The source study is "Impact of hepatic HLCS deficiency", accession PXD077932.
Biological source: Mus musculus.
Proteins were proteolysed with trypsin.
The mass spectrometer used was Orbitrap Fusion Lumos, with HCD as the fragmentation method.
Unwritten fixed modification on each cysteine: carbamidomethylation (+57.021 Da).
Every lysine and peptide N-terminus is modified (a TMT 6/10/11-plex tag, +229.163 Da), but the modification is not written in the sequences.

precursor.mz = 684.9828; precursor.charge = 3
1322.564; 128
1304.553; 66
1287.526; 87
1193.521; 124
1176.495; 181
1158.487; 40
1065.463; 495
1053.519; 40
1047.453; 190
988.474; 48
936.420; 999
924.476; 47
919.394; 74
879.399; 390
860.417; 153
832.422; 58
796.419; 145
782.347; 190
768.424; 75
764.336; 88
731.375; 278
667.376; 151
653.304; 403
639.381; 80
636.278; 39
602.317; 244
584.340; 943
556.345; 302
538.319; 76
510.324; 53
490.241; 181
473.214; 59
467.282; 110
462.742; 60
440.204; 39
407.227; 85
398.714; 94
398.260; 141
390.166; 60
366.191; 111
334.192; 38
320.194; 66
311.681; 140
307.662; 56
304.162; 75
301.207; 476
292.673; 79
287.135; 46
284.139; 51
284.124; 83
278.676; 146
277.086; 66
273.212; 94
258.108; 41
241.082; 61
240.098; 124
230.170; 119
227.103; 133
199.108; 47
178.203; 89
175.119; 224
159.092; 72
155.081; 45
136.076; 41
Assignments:
175.119 → y1+ +R
304.162 → y2+ +E
490.241 → y3+ +W
653.304 → y4+ +Y
782.347 → y5+ +E
879.399 → y6+ +P
440.204 → y6++
936.420 → y7+ +G
1065.463 → y8+ +E
1193.521 → y9+ +Q
1322.564 → y10+ +E
301.207 → b1+ +A
398.260 → b2+ +P
584.340 → b3+ +W
731.375 → b4+ +M(ox)
860.417 → b5+ +E
988.474 → b6+ +Q
287.135 → y2-NH3+
473.214 → y3-NH3+
636.278 → y4-NH3+
764.336 → y5-H2O+
919.394 → y7-NH3+
1047.453 → y8-H2O+
1176.495 → y9-NH3+
1304.553 → y10-H2O+
667.376 → b4-CH4SO+
796.419 → b5-CH4SO+
924.476 → b6-CH4SO+
1053.519 → b7-CH4SO+
273.212 → a1+
556.345 → a3+
832.422 → a5+
155.081 → int GP
199.108 → int PE-CO
227.103 → int PE
240.098 → int EQ-H2O
258.108 → int EQ
277.086 → int M(ox)E
284.124 → int EGP
284.139 → int PW
390.166 → int PEY
136.076 → imm Y
159.092 → imm W
230.170 → whole tag
ID: APWM(ox)EQEGPEYWER, probability 99%
Monoisotopic mass: 2051.9250 Da
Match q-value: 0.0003